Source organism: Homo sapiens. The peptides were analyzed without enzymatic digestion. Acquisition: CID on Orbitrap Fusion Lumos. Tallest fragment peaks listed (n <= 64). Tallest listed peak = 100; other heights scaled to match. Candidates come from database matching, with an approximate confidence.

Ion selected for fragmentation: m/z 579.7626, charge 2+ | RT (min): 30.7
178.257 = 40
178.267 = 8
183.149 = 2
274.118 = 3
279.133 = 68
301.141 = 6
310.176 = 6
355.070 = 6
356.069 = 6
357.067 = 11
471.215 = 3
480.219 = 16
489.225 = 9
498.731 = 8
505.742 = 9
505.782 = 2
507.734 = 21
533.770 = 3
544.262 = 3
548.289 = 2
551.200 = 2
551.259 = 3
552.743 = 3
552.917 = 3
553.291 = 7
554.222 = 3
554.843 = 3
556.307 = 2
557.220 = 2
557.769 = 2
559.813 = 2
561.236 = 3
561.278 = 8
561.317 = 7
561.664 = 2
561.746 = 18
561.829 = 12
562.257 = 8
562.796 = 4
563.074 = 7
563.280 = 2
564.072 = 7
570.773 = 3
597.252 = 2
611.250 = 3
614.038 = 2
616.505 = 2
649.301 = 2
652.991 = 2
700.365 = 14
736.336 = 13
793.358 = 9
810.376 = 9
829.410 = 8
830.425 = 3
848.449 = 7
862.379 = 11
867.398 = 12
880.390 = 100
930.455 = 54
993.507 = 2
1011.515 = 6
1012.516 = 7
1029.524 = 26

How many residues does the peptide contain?
Its length is 12 residues.

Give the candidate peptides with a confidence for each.
GSFGGRSSGSPY (firm)

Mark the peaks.
880.390	b10
279.133	y2
507.734	y10 2+
480.219	b11-H2O 2+
736.336	b8
867.398	y9
862.379	b10-H2O
793.358	b9
810.376	y8
489.225	b11 2+
498.731	y10-H2O 2+
544.262	b6-H2O
274.118	b3-H2O
649.301	b7
597.252	y6
Probable second peptide in the scan: KVTEGSFVYK (2+, m/z 579.31): y2 310.176, y6 700.365, y7 829.410, b8 848.449, y8 930.455, b9 1011.515, y9 1029.524